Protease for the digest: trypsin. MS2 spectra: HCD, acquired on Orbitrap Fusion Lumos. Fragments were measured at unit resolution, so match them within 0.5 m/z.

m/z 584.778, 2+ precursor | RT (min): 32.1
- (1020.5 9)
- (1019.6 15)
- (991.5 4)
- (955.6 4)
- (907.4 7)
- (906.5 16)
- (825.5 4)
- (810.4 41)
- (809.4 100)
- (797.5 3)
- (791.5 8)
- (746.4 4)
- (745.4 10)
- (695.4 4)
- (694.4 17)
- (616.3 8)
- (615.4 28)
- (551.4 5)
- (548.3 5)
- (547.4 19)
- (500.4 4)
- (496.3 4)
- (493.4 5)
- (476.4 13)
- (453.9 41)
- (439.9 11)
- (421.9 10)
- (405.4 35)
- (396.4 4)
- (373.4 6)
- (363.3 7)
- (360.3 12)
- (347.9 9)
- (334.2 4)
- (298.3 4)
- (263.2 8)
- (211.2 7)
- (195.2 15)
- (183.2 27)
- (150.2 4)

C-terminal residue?
Methionine [M].

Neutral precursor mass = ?
M = (m/z − 1.00728) × 2 = 1167.541 Da.

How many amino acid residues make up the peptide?
11 residues.

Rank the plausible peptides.
GHPALAM[Oxidation]DPIM
Reliability: 99%

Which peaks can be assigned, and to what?
y1 at 150.2 | y2 at 263.2 | y3 at 360.3 | b2 at 195.2 | b4 at 363.3 | b5 at 476.4 | b6 at 547.4 | b7 at 694.4 | b7++ at 347.9 | b8 at 809.4 | b8++ at 405.4 | b9 at 906.5 | b9++ at 453.9 | b10 at 1019.6 | b8-H2O at 791.5 | a10 at 991.5 | b6 iso1 at 548.3 | b7 iso1 at 695.4 | b8 iso1 at 810.4 | b9 iso1 at 907.4 | b10 iso1 at 1020.5

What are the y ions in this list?
y1, y2 and y3.

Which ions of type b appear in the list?
b2, b4, b5, b6, b7, b8, b9 and b10.